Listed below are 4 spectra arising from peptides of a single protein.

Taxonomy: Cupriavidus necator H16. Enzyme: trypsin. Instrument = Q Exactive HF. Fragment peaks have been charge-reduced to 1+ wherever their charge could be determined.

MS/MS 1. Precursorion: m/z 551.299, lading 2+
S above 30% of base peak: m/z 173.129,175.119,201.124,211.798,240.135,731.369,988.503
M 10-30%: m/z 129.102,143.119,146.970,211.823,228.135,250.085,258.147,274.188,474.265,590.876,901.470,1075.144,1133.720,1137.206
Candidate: ISGLGAEAEVR (very strong, 99%)
Peak annotations: 175.119 (y1); 274.188 (y2); 474.265 (y4); 731.369 (y7); 901.470 (y9); 988.503 (y10); 201.124 (b2); 258.147 (b3); 240.135 (b3-H2O); 173.129 (a2); 228.135 (internal GLG)

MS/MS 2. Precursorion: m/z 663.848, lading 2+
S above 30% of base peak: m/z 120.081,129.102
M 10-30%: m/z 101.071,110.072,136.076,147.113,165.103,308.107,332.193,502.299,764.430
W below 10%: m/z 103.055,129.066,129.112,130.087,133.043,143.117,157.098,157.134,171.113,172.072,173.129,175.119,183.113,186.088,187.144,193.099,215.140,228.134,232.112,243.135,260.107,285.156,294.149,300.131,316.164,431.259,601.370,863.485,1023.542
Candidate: GVFC[Carbamidomethyl]VYVAVGQK (very strong, 99%)
Peak annotations: 147.113 (y1); 332.193 (y3); 431.259 (y4); 502.299 (y5); 601.370 (y6); 764.430 (y7); 863.485 (y8); 1023.542 (y9); 157.098 (b2); 130.087 (y1-NH3); 129.102 (a2); 143.117 (internal VA-CO); 171.113 (internal VA); 186.088 (internal GQ); 228.134 (internal AVG); 232.112 (internal C[Carbamidomethyl]V-CO); 260.107 (internal C[Carbamidomethyl]V); 285.156 (internal VGQ); 308.107 (internal FC[Carbamidomethyl]); 101.071 (immonium Q); 120.081 (immonium F); 133.043 (immonium C(cam)); 136.076 (immonium Y)

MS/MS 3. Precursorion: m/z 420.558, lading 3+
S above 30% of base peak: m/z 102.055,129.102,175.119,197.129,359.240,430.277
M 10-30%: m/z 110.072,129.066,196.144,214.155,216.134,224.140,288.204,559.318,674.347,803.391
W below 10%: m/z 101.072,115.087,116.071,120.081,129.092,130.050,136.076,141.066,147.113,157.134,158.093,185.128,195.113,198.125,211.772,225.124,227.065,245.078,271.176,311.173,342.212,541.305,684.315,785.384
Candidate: QLSKEDEAALR (very strong, 99%)
Peak annotations: 175.119 (y1); 288.204 (y2); 359.240 (y3); 430.277 (y4); 559.318 (y5); 674.347 (y6); 803.391 (y7); 158.093 (y1-NH3); 271.176 (y2-NH3); 342.212 (y3-NH3); 541.305 (y5-H2O); 785.384 (y7-H2O); 224.140 (b2-H2O); 225.124 (b2-NH3); 311.173 (b3-H2O); 684.315 (b6-NH3); 101.072 (a1); 214.155 (a2); 157.134 (internal AL-CO); 185.128 (internal AL); 198.125 (internal SK-H2O); 216.134 (internal SK); 227.065 (internal ED-H2O); 245.078 (internal ED); 102.055 (immonium E)

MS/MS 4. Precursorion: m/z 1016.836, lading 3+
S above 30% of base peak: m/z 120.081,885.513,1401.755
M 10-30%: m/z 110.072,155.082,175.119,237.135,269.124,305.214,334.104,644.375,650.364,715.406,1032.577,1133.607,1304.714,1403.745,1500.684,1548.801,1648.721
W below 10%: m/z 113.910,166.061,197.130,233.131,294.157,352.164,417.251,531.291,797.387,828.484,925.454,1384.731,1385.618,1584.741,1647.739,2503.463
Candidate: VHGLSGVM[Oxidation]QGEM[Oxidation]LEFPGNTFGLALNLER (very strong, 99%)
Peak annotations: 175.119 (y1); 417.251 (y3); 531.291 (y4); 644.375 (y5); 715.406 (y6); 828.484 (y7); 885.513 (y8); 1032.577 (y9); 1304.714 (y12); 1401.755 (y13); 1548.801 (y14); 237.135 (b2); 294.157 (b3); 650.364 (b7); 797.387 (b8); 925.454 (b9); 1500.684 (b14); 1647.739 (b15); 1384.731 (y13-NH3); 155.082 (internal PG); 269.124 (internal PGN); 110.072 (immonium H); 120.081 (immonium F)

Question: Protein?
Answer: ATP synthase subunit alpha (atpA, Q0K5M5).

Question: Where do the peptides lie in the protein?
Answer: ISGLGAEAEVR (16-26), VHGLSGVMQGEMLEFPGNTFGLALNLER (41-68), GVFCVYVAVGQK (190-201), QLSKEDEAALR (491-501).

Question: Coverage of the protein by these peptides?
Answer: That is 62 of 513 residues, so 12%.